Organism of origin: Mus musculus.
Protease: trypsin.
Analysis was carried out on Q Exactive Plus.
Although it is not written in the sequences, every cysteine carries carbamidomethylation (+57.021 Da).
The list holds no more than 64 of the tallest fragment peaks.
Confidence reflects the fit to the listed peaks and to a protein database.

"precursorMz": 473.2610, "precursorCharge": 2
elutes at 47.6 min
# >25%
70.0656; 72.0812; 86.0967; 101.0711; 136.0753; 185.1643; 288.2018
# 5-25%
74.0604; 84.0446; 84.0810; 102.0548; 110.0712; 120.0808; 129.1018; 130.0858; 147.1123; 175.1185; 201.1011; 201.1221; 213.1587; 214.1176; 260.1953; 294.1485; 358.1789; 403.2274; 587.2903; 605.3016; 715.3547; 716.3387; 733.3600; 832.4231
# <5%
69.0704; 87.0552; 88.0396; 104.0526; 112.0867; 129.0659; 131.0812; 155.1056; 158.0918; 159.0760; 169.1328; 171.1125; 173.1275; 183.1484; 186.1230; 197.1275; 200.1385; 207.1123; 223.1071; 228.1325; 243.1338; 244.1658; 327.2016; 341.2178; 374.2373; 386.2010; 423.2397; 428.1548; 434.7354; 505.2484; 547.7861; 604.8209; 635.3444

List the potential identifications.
{"IVQW[+15.9949]DIR": "90%"}

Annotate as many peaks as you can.
86.10 is L/I immonium; 288.20 is y2+; 185.16 is a2+; 72.08 is V immonium; 101.07 is Q immonium; 175.12 is y1+; 84.04 is Q-NH3 immonium; 733.36 is y5+; 213.16 is b2+; 587.29 is y4-H2O+; 605.30 is y4+; 358.18 is y5-H2O++; 715.35 is y5-H2O+; 403.23 is y3+; 832.42 is y6+; 294.15 is y4-H2O++; 716.34 is y5-NH3+; 88.04 is D immonium; 341.22 is b3+; 158.09 is y1-NH3+; 228.13 is int VQ; 200.14 is int VQ-CO; 386.20 is y3-NH3+; 112.09 is R-NH3 immonium

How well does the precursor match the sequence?
Error -0.5 ppm vs. calculated m/z 473.2613.